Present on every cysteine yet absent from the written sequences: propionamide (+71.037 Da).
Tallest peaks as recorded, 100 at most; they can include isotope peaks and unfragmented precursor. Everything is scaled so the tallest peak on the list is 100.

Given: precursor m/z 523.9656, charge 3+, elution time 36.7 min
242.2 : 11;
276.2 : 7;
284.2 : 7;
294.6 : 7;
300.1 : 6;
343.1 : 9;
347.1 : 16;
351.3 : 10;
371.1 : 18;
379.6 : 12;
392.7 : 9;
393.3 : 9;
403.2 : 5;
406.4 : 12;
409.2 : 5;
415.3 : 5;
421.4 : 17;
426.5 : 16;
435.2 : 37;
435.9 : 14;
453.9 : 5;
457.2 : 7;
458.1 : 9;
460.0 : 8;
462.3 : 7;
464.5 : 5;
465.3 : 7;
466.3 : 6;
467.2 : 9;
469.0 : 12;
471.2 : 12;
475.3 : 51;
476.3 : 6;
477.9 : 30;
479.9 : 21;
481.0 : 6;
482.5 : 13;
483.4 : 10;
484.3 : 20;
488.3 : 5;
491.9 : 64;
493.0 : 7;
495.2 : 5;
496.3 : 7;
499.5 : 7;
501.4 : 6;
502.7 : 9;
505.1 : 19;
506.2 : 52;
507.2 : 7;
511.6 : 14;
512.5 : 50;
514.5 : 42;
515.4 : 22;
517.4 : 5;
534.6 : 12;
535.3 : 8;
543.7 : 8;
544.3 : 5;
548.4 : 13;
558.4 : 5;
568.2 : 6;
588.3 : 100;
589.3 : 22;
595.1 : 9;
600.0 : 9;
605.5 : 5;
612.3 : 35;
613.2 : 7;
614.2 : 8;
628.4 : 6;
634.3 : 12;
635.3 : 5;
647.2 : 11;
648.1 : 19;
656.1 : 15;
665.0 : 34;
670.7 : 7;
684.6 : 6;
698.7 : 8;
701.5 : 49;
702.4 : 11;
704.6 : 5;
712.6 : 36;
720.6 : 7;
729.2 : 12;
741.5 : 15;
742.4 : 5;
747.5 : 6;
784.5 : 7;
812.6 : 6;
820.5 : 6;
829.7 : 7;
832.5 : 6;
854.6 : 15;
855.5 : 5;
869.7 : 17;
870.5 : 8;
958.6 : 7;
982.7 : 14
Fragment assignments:
- 588.3: y5
- 491.9: b8++
- 475.3: y4
- 701.5: y6
- 435.2: b7++
- 712.6: b12++
- 612.3: b5 or b10++
- 665.0: y11++
- 589.3: y5 iso1
- 479.9: y8++
- 484.3: b4
- 648.1: b11++
- 371.1: b6++ or b3
- 347.1: y3
- 741.5: b6
- 982.7: b8
- 548.4: b9++
- 729.2: y12++
- 702.4: y6 iso1
- 242.2: b2
- 351.3: y6++
- 543.7: y9++
- 958.6: y8
- 457.2: y4-H2O
- 276.2: y2
- 476.3: y4 iso1
- 415.3: y7++
- 742.4: b6 iso1
Likeliest peptide: LKEIQEQLIQAEK
Conf.: very high, 99%
Mods: none; Calculated mass: 1568.8774 Da; Error: -1.5 ppm; Matched intensity: 46%; Backbone bonds with an ion: 11 of 12; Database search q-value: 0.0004; Neutral mass: 1568.875 Da; Order taken from the database: E3-I4

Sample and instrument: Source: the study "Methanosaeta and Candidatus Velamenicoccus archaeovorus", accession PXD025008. Sample details: run type: fraction series; organism: Methanosaeta and Candidatus Velamenicoccus archaeovorus (enrichment culture); material: cells; medium: methanogenic medium with limonene as carbon source; fraction: gel slice 01. The proteins underwent trypsin digestion. Instrument: LTQ Orbitrap Velos (fragmentation by CID). Fragment masses are of low resolution, good to about 0.5 m/z.